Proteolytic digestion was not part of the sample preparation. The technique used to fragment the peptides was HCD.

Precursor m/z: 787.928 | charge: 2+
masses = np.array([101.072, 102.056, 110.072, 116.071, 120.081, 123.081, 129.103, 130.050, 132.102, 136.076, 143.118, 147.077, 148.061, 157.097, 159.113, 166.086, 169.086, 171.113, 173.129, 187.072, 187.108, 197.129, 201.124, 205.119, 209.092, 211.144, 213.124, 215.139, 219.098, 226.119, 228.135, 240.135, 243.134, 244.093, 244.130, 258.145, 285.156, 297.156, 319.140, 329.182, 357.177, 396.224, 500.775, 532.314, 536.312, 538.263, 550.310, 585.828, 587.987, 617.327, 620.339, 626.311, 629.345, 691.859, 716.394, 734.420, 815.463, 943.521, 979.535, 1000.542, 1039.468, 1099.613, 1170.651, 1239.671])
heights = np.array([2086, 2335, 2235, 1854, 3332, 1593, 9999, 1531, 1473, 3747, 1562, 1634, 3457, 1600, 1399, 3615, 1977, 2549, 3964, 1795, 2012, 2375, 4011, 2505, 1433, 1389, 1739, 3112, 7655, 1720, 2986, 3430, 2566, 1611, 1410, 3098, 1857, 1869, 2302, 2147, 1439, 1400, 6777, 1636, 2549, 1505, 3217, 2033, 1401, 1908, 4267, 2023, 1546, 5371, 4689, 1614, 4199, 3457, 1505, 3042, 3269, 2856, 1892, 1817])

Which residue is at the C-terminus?
It is glutamate (E).

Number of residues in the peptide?
Length: 17 residues.

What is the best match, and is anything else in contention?
VGSKTSGVVQGVASVAE
Probability: 0.99
Competing matches: none in contention

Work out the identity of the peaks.
mz,ion
148.061,y_1
219.098,y_2
157.097,b_2
244.130,b_3
617.327,b_7
716.394,b_8
815.463,b_9
943.521,b_10
1000.542,b_11
500.775,b_11++
1099.613,b_12
550.310,b_12++
1170.651,b_13
585.828,b_13++
629.345,b_14++
130.050,y_1-H2O
226.119,b_3-H2O
1239.671,b_14-H2O
620.339,b_14-H2O++
129.103,a_2
143.118,internal VA-CO
159.113,internal SV-CO
171.113,internal VA
187.108,internal SV
228.135,internal VQ
240.135,internal VAS-H2O
258.145,internal VAS
285.156,internal VQG
329.182,internal ASVA
101.072,Q immonium
102.056,E immonium